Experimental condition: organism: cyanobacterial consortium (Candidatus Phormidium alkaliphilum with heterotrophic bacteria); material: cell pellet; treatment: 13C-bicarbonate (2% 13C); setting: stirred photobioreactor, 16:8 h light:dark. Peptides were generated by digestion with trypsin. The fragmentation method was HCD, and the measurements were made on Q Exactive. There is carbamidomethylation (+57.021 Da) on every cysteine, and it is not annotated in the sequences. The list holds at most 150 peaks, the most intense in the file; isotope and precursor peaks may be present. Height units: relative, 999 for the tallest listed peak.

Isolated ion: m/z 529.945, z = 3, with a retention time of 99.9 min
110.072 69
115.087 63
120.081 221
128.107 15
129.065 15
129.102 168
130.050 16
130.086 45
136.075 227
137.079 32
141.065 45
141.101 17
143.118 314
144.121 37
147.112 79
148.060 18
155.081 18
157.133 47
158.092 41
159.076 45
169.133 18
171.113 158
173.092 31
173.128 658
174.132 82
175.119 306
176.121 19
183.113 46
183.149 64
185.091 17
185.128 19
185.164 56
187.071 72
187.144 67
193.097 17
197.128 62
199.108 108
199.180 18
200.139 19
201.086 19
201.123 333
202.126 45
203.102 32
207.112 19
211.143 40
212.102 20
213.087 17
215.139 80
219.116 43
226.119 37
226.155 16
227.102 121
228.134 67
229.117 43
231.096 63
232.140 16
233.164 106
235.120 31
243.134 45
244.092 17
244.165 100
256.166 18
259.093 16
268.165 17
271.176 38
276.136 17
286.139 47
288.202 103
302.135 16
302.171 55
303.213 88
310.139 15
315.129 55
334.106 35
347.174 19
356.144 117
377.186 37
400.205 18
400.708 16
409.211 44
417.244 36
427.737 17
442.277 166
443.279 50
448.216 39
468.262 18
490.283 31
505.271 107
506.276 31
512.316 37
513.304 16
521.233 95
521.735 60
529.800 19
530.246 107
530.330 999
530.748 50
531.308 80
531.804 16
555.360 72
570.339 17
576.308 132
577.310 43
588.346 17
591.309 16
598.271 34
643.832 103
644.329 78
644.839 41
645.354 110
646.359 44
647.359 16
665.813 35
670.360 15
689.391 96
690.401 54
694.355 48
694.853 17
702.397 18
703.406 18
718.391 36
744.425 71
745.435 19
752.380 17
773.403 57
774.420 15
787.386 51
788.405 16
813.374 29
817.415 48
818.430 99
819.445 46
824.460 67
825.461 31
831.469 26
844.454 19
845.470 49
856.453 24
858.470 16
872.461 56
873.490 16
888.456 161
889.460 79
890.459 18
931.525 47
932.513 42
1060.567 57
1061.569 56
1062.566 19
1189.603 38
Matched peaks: 129.10 -> y(1)-H2O; 130.09 -> y(1)-NH3; 147.11 -> y(1); 173.13 -> a(2); 174.13 -> a(2) isotope; 183.11 -> b(2)-H2O; 201.12 -> b(2); 202.13 -> b(2) isotope; 302.17 -> b(3); 303.21 -> y(2); 356.14 -> int(PEE); 505.27 -> y(4); 506.28 -> y(4) isotope; 576.31 -> y(5); 577.31 -> y(5) isotope; 598.27 -> int(PEELE); 643.83 -> y(11)^2+; 644.33 -> y(11)^2+ isotope; 689.39 -> y(6); 690.40 -> y(6) isotope; 694.36 -> y(12)^2+; 694.85 -> y(12)^2+ isotope; 752.38 -> b(7)-H2O; 818.43 -> y(7); 931.53 -> y(8); 1060.57 -> y(9); 1061.57 -> y(9) isotope; 1062.57 -> y(9) 2nd isotope; 1189.60 -> y(10)
Proposed peptides:
1. SLTPEELELASDRK: 99%
Theoretical neutral mass: 1586.8152 Da | Share of listed intensity explained: 29% | Backbone bonds with an ion: 11 of 13 | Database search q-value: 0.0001 | Neutral mass: 1586.813 Da | Order not shown by the fragments: S1-L2, S11-D12